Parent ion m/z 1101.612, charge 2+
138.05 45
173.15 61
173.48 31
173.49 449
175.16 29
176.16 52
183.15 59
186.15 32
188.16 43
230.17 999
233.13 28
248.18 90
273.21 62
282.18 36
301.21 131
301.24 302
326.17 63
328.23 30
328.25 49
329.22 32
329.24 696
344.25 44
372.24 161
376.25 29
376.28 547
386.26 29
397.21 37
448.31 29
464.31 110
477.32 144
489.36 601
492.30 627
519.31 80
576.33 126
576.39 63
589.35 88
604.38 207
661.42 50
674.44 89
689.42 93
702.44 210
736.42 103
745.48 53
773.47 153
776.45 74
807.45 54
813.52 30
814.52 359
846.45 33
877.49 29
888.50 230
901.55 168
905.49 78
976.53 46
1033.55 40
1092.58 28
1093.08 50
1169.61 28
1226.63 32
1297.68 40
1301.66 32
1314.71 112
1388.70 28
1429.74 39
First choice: [+229.1629]-VYPIAN[+0.9840]GNNQSPIDIK[+229.1629] (99%)
Modifications: a TMT 6/10/11-plex tag on the N-terminus, deamidation on N6 and a TMT 6/10/11-plex tag on K16; Monoisotopic mass: 2201.2098 Da; Explained intensity: 68%; Bonds covered: 11 of 15; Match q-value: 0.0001; From protein: Carbonic anhydrase (CA1, A0A8D0JYP3); Residues: 26-41; Species: Sus scrofa
Peak identities: 376.28 [y1 +K[+229.1629]], 489.36 [y2 +I], 604.38 [y3 +D], 814.52 [y5 +PI], 901.55 [y6 +S], 1314.71 [y10], 1429.74 [y11 +N[+0.9840]], 329.24 [b1 +[+229.1629]-V], 492.30 [b2 +Y], 589.35 [b3 +P], 702.44 [b4 +I], 773.47 [b5 +A], 888.50 [b6 +N[+0.9840]], 1301.66 [b10], 1388.70 [b11 +S], 301.24 [a1], 464.31 [a2], 674.44 [a4], 745.48 [a5], 282.18 [int. PIA], 326.17 [int. PID], 397.21 [int. PIAN[+0.9840]], 230.17 [cleaved tag]

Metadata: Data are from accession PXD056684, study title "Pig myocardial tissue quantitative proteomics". Species: Sus scrofa domesticus. Peptides were generated by digestion with trypsin. Mass spectrometer: Orbitrap Fusion. Fragmentation method: HCD.